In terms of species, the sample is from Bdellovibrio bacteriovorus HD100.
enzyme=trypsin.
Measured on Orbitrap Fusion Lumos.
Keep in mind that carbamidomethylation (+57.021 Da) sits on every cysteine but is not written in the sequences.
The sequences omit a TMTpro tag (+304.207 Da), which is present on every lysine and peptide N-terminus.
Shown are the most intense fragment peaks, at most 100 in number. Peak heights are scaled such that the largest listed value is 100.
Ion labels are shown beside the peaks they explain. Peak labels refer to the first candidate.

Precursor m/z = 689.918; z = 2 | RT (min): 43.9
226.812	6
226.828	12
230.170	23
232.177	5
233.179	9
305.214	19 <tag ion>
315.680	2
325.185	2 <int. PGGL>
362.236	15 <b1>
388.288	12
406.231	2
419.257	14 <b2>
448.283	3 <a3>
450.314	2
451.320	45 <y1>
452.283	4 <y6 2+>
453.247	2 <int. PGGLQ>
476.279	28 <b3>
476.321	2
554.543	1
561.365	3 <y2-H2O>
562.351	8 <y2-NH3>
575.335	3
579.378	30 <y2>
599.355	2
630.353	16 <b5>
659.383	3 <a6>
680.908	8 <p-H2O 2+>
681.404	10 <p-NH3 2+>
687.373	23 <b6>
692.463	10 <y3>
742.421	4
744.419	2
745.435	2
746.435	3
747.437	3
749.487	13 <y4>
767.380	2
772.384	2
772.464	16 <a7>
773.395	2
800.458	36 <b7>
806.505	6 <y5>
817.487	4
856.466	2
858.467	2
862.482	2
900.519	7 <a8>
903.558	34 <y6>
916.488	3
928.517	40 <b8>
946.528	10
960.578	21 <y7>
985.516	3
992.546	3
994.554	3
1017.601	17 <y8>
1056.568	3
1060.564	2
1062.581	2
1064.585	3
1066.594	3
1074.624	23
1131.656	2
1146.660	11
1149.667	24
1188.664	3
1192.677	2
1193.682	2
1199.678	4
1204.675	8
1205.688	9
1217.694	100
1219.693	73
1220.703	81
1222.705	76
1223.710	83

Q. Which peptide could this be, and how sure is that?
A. GGGPGGLQK
Confidence in the match: very high
Alternative assignments: none

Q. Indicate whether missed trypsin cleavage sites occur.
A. There are none.

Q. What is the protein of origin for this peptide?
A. Transporter (Bd2546, Q6MK65), residues 135 to 143.

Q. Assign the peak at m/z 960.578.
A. The ion observed at m/z 960.578 is y7. It represents the last 7 residues (GPGGLQK), charge 1+.

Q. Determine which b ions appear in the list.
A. b1, b2, b3, b5, b6, b7 and b8.